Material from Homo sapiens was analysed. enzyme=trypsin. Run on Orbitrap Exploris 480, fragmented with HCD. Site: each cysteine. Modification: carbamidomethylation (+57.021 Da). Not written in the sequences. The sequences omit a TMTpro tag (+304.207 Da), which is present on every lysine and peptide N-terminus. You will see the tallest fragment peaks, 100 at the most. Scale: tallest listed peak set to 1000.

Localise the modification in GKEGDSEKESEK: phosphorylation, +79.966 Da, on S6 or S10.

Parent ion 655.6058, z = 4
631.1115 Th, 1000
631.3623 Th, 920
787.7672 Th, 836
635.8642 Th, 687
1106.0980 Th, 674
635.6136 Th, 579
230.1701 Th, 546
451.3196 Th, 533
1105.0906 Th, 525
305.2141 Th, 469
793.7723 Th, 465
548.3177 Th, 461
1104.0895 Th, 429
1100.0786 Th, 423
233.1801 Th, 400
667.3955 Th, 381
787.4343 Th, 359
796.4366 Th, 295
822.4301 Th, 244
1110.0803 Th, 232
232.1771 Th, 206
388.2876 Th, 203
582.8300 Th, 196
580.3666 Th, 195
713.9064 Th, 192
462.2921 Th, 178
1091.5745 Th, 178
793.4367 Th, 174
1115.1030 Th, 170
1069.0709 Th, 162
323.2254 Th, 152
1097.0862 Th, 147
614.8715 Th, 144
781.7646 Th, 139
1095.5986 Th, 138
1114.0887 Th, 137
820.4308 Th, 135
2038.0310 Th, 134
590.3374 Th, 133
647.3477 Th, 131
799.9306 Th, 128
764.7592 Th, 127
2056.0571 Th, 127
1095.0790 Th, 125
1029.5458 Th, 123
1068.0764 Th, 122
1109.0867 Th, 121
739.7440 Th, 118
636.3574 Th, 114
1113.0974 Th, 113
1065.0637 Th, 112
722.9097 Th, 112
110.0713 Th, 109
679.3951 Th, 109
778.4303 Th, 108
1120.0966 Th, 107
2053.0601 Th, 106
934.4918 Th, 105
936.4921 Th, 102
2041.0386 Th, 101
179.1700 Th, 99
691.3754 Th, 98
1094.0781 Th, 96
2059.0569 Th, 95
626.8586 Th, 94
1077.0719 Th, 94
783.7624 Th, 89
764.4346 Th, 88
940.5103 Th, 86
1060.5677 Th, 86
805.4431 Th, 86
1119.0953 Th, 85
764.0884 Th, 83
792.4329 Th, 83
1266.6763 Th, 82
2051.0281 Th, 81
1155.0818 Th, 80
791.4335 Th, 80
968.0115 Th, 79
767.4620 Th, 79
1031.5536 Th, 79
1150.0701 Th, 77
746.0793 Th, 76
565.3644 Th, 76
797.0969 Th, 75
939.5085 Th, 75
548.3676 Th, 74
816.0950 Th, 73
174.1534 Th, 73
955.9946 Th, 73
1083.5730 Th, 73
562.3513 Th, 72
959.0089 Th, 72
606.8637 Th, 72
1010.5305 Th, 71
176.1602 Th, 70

The signal assigned to y5 2+ at 614.8715, y3 at 667.3955 and y4 at 796.4366 is compatible with S6 and not with S10. With the modification at S6, the peptide reads GKEGDS[+79.9663]EKESEK.

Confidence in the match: 0.99
Fragment assignments: precursor-H3PO4 4+ (631.1115), precursor-H3PO4 4+ isotope (631.3623), y1 (451.3196), whole tag (305.2141), b5 2+ (548.3177), y3 (667.3955), y4 (796.4366), b6-H3PO4 2+ (582.8300), y2 (580.3666), y7-H3PO4 2+ (713.9064), b3 2+ (462.2921), y5 2+ (614.8715), b7-H3PO4 2+ (647.3477), y9-H3PO4 2+ (799.9306), y6 2+ (679.3951), y4-H2O (778.4303), b9-H2O 2+ (968.0115), y2-H2O (562.3513)